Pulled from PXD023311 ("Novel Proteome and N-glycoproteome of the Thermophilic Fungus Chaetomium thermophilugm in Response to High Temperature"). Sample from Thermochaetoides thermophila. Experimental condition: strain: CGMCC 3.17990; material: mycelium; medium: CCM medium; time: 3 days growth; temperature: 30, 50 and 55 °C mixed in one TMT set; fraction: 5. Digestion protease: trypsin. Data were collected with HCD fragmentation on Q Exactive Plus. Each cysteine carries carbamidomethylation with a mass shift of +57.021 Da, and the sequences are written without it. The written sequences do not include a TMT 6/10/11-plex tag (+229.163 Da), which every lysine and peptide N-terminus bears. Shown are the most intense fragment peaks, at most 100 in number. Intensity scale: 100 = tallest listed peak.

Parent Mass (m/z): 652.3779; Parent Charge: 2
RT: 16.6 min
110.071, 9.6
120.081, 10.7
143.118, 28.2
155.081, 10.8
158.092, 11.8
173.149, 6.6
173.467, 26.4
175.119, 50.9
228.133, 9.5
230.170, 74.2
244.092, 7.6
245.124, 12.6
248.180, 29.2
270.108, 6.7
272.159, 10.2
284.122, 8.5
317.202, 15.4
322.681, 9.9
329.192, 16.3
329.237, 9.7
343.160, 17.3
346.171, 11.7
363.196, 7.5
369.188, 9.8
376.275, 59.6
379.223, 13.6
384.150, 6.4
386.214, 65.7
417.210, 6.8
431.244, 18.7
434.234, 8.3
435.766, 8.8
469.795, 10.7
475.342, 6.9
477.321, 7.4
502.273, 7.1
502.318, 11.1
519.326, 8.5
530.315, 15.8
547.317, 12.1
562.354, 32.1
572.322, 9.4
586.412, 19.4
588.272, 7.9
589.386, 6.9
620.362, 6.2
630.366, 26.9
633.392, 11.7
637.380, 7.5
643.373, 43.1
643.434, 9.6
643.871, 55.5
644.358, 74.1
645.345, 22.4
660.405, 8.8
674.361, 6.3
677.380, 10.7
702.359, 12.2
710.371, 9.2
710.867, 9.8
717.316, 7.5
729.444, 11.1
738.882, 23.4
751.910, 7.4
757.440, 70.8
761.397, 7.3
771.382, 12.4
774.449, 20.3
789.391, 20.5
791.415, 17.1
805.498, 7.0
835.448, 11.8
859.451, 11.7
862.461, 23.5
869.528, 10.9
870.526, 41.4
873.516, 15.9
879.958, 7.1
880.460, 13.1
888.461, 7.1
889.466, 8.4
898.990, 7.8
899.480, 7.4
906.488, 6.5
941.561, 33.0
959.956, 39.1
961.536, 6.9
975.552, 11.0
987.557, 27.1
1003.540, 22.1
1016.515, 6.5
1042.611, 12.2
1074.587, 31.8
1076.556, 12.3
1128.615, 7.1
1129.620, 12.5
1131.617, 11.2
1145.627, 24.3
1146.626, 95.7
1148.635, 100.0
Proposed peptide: SNVNILATSR
Posterior probability: 50%
Close rivals: SNVNLLATSR (prob. 50%)
The I/L forms fit the peaks equally well.
Fragment ions for the leading candidate: 175.119 (y1), 363.196 (y3), 434.234 (y4), 547.317 (y5), 660.405 (y6), 774.449 (y7), 873.516 (y8), 987.557 (y9), 317.202 (b1), 431.244 (b2), 530.315 (b3), 644.358 (b4), 757.440 (b5), 870.526 (b6), 941.561 (b7), 1042.611 (b8), 1129.620 (b9), 158.092 (y1-NH3), 245.124 (y2-NH3), 346.171 (y3-NH3), 417.210 (y4-NH3), 502.318 (a3), 729.444 (a5), 643.373 (p-H2O 2+), 643.871 (p-NH3 2+), 230.170 (cleaved tag)